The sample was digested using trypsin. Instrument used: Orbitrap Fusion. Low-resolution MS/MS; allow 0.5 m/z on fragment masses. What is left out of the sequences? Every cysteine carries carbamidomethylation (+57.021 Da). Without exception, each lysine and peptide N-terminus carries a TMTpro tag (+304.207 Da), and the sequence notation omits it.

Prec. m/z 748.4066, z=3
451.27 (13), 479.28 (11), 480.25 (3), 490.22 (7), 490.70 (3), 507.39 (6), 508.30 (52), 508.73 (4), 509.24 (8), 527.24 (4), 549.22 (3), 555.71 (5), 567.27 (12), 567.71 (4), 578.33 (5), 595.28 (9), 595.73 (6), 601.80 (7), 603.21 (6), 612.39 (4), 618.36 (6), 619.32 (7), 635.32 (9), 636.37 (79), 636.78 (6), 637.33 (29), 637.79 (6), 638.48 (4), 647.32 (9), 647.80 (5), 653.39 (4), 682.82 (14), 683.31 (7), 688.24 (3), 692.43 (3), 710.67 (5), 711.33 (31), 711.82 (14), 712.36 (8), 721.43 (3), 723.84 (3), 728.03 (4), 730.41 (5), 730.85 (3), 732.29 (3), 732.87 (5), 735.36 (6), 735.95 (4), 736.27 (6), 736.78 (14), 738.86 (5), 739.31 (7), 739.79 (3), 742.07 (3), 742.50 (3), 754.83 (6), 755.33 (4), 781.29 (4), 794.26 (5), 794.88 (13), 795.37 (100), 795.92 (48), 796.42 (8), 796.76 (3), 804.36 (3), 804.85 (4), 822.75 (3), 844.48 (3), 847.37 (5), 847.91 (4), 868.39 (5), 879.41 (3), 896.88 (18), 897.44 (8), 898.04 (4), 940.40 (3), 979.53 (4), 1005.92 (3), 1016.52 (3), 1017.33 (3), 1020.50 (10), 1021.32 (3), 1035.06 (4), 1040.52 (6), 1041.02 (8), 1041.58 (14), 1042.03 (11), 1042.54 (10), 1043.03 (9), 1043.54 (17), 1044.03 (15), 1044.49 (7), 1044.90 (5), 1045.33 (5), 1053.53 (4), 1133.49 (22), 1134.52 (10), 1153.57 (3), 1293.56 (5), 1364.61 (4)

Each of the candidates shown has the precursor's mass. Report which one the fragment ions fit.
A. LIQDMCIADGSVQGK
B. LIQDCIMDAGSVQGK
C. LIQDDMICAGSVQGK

C, sequence LIQDDMICAGSVQGK. b and y ion matches: 7 for A, 8 for B and 12 for C.

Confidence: confident
What each peak is: y1 at 451.27 | y2 at 508.30 | y3 at 636.37 | y6 at 879.41 | y9^2 at 612.39 | b6 at 1020.50 | b7 at 1133.49 | b7^2 at 567.27 | b8 at 1293.56 | b8^2 at 647.32 | b9 at 1364.61 | b9^2 at 682.82 | b10^2 at 711.33 | b14^2 at 896.88 | y3-18 at 618.36 | b12-18^2 at 795.37 | b6 isotope at 1021.32 | b7 isotope at 1134.52